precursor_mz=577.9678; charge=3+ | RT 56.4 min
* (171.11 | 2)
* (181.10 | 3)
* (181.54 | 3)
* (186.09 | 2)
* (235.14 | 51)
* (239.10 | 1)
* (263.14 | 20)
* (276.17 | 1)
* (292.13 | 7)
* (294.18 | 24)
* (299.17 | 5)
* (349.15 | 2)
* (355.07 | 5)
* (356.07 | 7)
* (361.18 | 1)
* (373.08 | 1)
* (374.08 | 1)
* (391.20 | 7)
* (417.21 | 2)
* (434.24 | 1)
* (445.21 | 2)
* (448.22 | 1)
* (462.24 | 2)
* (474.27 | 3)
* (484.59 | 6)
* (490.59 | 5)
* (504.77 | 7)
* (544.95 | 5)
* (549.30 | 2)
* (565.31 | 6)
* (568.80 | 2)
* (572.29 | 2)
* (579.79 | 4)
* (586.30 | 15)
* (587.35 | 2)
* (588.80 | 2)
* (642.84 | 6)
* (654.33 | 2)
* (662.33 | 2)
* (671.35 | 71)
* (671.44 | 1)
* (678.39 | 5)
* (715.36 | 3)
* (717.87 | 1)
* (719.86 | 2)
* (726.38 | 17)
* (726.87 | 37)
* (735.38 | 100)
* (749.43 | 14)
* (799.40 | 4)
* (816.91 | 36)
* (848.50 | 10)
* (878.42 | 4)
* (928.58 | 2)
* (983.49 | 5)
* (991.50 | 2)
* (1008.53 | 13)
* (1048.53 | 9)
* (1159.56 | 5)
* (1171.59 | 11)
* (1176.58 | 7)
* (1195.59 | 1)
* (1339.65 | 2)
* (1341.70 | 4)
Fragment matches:
  294.18 y2 +FK
  565.31 y4 +RD
  678.39 y5 +I
  749.43 y6 +A
  848.50 y7 +V
  1008.53 y8 +C(+57.02)
  504.77 y8^2
  1171.59 y9 +Y
  586.30 y9^2
  642.84 y10^2 +L
  1341.70 y11 +G
  671.35 y11^2
  735.38 y12^2 +Q
  490.59 y12^3
  816.91 y13^2 +Y
  544.95 y13^3
  263.14 b2 +VY
  391.20 b3 +Q
  448.22 b4 +G
  719.86 b12^2
  276.17 y2-18
  991.50 y8-17
  726.38 y12-18^2
  726.87 y12-17^2
  235.14 a2
  572.29 parent-17^3
  171.11 int GL
  186.09 int QG
  292.13 int YQ
  299.17 int QGL
  349.15 int YQG
  462.24 int YQGL
Leading candidate: VYQGLYC(+57.02)VAIRDFK
Confidence: high
Competing matches: none
Modifications: carbamidomethylation on C7; Chemical formula: C80H122N20O21S; Calculated mass: 1730.8814 Da; Error: +0.1 ppm; From protein: 26S proteasome non-ATPase regulatory subunit 6 (PSMD6, Q15008); Protein positions: 182-195; Neutral mass: 1730.882 Da

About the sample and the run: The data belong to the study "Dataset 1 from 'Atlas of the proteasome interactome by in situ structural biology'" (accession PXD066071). This sample is of Homo sapiens origin. The sample: treatment: in situ SDA crosslinking with UV; fraction: SEC fraction 10. Cleavage enzyme: trypsin. What were the spectra measured on? Orbitrap Eclipse.